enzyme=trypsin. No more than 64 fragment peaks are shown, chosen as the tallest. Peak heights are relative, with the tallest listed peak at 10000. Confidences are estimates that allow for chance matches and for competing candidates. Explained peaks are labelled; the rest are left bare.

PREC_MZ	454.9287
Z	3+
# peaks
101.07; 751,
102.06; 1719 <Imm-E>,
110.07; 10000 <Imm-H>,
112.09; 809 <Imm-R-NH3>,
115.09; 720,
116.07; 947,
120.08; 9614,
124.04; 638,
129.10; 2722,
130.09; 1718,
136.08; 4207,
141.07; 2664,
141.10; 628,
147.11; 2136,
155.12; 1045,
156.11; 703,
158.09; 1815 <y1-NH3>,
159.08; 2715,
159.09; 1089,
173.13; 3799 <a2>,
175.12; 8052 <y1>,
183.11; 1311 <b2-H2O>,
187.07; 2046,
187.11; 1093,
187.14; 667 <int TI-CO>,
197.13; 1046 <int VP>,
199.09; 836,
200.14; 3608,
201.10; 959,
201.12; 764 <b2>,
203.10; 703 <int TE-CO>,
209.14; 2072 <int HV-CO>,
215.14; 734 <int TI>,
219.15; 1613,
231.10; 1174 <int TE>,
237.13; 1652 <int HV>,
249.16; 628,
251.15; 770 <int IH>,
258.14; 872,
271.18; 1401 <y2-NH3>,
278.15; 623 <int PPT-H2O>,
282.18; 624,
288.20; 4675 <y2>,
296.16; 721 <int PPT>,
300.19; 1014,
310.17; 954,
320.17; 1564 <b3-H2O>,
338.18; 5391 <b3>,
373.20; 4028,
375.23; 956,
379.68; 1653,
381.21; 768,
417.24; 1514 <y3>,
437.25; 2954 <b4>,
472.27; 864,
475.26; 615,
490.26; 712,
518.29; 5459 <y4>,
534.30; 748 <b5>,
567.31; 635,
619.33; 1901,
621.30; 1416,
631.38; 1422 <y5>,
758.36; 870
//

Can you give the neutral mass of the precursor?
1361.764 Da. Working: subtract the proton mass 1.00728 from the m/z, then multiply by 3.

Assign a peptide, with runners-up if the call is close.
SIHVPPTITELR
Assignment confidence: secure, 99%
Other contenders: none

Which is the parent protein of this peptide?
Complement C4 (C4, P08649), residues 431 to 442 (other genes whose proteins hold it: 2).